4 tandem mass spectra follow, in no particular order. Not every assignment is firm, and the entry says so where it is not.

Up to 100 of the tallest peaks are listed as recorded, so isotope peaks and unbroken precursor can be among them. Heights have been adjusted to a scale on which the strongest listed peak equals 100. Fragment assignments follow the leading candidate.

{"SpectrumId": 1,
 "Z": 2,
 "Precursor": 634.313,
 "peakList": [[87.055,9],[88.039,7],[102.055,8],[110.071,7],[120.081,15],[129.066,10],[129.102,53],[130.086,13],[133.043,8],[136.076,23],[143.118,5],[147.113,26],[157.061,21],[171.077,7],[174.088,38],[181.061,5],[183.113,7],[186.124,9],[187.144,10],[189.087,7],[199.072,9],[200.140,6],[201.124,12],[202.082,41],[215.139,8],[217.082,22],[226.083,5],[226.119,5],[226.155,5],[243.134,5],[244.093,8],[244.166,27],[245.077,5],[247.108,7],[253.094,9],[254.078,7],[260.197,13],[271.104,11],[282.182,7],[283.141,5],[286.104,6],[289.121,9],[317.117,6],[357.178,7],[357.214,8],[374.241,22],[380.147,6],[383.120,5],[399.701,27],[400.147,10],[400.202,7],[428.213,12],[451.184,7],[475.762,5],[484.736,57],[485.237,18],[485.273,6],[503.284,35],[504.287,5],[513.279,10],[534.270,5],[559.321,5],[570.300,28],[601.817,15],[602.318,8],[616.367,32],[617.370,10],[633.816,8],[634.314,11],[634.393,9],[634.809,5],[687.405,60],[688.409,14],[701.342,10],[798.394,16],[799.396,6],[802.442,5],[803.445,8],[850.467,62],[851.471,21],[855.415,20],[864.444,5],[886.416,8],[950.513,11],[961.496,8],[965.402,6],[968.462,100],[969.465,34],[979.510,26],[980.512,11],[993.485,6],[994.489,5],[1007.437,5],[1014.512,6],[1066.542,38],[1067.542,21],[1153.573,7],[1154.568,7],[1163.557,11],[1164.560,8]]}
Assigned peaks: y1+ +K (147.113), y2+ +I (260.197), y3+ +N (374.241), y4+ +E (503.284), y5+ +L (616.367), y8+ +TFN[Deamidated] (979.510), b2+ +N[Deamidated]T (217.082), b9+ (1007.437), y1-H2O+ (129.102), y1-NH3+ (130.086), y3-NH3+ (357.214), y4-H2O+ (485.273), y8-H2O+ (961.496), b2-H2O+ (199.072), a1+ (88.039), a2+ (189.087), parent++ (633.816), Imm-N (87.055), Imm-E (102.055), Imm-F (120.081), y4+ iso1 (504.287), y5+ iso1 (617.370), parent++ iso1 (634.314), parent++ iso2 (634.809), y8+ iso1 (980.512)
Call: N[Deamidated]TATFN[Deamidated]LENIK at M+1
Posterior probability: 99%
Other candidates: none close

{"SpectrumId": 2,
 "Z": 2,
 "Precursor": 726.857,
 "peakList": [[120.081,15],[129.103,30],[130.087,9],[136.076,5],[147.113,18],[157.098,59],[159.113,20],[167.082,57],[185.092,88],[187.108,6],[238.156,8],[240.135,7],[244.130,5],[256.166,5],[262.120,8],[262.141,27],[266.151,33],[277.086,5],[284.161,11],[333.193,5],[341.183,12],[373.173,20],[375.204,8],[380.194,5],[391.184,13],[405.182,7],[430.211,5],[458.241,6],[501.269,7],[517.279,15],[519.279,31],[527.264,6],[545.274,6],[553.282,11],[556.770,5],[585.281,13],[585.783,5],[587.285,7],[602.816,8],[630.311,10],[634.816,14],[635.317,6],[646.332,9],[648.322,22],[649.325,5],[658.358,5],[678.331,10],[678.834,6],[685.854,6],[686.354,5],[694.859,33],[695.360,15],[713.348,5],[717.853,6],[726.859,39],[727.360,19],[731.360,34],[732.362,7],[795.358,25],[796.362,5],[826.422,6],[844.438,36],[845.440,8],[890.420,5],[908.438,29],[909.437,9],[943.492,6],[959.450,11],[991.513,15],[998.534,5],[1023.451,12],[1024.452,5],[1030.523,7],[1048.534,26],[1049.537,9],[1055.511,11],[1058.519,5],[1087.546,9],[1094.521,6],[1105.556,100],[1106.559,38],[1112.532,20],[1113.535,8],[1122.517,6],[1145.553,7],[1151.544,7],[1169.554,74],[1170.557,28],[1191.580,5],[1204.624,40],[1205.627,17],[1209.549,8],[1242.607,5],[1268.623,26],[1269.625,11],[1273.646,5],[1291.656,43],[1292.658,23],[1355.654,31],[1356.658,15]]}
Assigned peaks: y1+ +K (147.113), y2+ +D (262.141), y3+ +E (391.184), y4+ +K (519.279), y5+ +E (648.322), y6+ +M[Oxidation] (795.358), y7+ +L (908.438), y8+ +F (1055.511), y9+ +G (1112.532), y9++ (556.770), y10+ +G (1169.554), y10++ (585.281), y11+ +V (1268.623), y11++ (634.816), y12+ +S (1355.654), y12++ (678.331), b2+ +PS (185.092), b3+ +V (284.161), b4+ +G (341.183), b6+ +GF (545.274), b7+ +L (658.358), b11+ (1191.580), y1-H2O+ (129.103), y1-NH3+ (130.087), y2-H2O+ (244.130), y3-H2O+ (373.173), y4-H2O+ (501.269), y5-H2O+ (630.311), y6-CH4SO+ (731.360), y7-CH4SO+ (844.438), y8-CH4SO+ (991.513), y9-CH4SO+ (1048.534), y9-H2O+ (1094.521), y10-CH4SO+ (1105.556), y10-H2O+ (1151.544), y10-CH4SO++ (553.282), y11-CH4SO+ (1204.624), y11-CH4SO++ (602.816), y12-CH4SO+ (1291.656), y12-CH4SO++ (646.332), b2-H2O+ (167.082), b3-H2O+ (266.151), b5-H2O+ (380.194), b6-H2O+ (527.264), b10-CH4SO+ (998.534), b11-H2O++ (587.285), b12-CH4SO+ (1242.607), a2+ (157.098), a3+ (256.166), a6+ (517.279), parent-CH4SO++ (694.859), parent-H2O++ (717.853), parent++ (726.859), int SV-CO (159.113), int SV (187.108), int GGF (262.120), int M[Oxidation]E (277.086), int GGFL (375.204), int M[Oxidation]EK (405.182), Imm-F (120.081), y10++ iso1 (585.783), y11++ iso1 (635.317), y5+ iso1 (649.325), y12++ iso1 (678.834), parent-CH4SO++ iso1 (695.360), parent++ iso1 (727.360), y6-CH4SO+ iso1 (732.362), y6+ iso1 (796.362), y7-CH4SO+ iso1 (845.440), y7+ iso1 (909.437), y9-CH4SO+ iso1 (1049.537), y10-CH4SO+ iso1 (1106.559), y9+ iso1 (1113.535), y10+ iso1 (1170.557), y11-CH4SO+ iso1 (1205.627), y11+ iso1 (1269.625), y12-CH4SO+ iso1 (1292.658), y12+ iso1 (1356.658)
Call: PSVGGFLM[Oxidation]EKEDK
Posterior probability: 99%
Other candidates: none close

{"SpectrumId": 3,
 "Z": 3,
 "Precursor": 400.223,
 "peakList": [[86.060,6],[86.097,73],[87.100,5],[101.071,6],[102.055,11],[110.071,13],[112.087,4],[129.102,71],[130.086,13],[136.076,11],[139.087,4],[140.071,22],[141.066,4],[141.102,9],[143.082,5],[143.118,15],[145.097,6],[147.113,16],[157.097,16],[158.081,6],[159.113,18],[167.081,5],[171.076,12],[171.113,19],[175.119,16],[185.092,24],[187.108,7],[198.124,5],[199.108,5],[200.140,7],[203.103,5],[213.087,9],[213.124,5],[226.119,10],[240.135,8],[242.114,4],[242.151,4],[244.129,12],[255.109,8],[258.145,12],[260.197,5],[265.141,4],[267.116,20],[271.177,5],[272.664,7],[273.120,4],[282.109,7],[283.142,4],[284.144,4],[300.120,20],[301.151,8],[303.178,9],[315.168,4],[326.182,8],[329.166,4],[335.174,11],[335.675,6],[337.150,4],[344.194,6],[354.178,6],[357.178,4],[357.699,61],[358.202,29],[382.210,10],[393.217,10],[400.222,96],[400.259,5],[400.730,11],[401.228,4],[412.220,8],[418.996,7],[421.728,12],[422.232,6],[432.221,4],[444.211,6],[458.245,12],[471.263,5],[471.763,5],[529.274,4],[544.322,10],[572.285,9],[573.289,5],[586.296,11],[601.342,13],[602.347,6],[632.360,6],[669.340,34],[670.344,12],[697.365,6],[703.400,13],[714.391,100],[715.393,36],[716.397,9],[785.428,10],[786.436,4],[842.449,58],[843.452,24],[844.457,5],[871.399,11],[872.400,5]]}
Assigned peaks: nothing assigned
Call: unidentified

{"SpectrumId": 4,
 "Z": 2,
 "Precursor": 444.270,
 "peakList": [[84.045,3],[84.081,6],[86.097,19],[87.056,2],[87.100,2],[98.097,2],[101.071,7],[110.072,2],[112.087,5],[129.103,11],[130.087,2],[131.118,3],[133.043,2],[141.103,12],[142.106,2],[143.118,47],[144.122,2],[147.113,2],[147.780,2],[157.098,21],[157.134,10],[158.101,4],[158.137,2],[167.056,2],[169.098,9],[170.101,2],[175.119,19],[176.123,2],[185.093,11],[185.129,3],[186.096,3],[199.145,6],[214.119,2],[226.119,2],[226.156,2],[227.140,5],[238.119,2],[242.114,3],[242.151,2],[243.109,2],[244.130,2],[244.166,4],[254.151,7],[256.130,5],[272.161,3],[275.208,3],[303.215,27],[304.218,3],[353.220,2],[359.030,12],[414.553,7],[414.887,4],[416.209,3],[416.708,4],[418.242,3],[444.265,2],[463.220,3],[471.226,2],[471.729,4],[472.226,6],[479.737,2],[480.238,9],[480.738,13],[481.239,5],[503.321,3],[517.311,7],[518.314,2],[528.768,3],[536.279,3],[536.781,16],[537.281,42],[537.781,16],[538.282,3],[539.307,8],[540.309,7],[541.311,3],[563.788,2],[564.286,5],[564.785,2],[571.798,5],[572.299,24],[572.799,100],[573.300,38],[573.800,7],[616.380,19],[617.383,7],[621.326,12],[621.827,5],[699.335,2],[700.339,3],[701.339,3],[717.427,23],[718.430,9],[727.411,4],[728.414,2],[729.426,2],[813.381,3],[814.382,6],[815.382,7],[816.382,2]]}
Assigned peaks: y1+ +R (175.119), y2+ +K (303.215), y4+ +DV (517.311), y6+ +LS (717.427), b3-H2O+ (353.220), a1+ (143.118), parent++ (444.265), Imm-K-NH3 (84.081), Imm-L/I (86.097), Imm-R-NH3 (112.087), Imm-L/I iso1 (87.100), a1+ iso1 (144.122), y1+ iso1 (176.123), y2+ iso1 (304.218), y4+ iso1 (518.314), y6+ iso1 (718.430)
Call: [Acetyl]-KLSDVKR
Posterior probability: 98%
Other candidates: none close

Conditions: Sample species: Borreliella burgdorferi.